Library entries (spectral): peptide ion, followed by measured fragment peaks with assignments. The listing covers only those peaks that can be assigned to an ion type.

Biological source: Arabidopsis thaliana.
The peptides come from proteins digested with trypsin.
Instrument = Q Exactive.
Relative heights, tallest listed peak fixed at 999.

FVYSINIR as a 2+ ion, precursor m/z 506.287
120.082 885 imm(F)
136.076 228 imm(Y)
175.120 147 y1
219.150 595 a2
228.135 46 int. IN
247.145 97 b2
385.220 45 y3-NH3
515.338 76 y4
602.364 302 y5
765.429 999 y6
864.498 76 y7
P(correct): 0.99

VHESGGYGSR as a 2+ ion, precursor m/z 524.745
136.076 100 imm(Y)
158.093 38 y1-NH3
175.120 110 y1
209.141 154 a2
237.136 571 b2
239.115 74 int. HE-CO
249.098 58 int. HE-H2O
267.110 158 int. HE
302.147 33 y3-NH3
319.172 22 y3
348.167 28 b3-H2O
366.179 142 b3
466.205 64 y9-H2O^2
475.212 409 y9^2
539.260 25 y5
596.281 130 y6
665.307 32 y7-H2O
683.314 620 y7
794.347 146 y8-H2O
812.357 999 y8
949.422 38 y9
P(correct): 0.99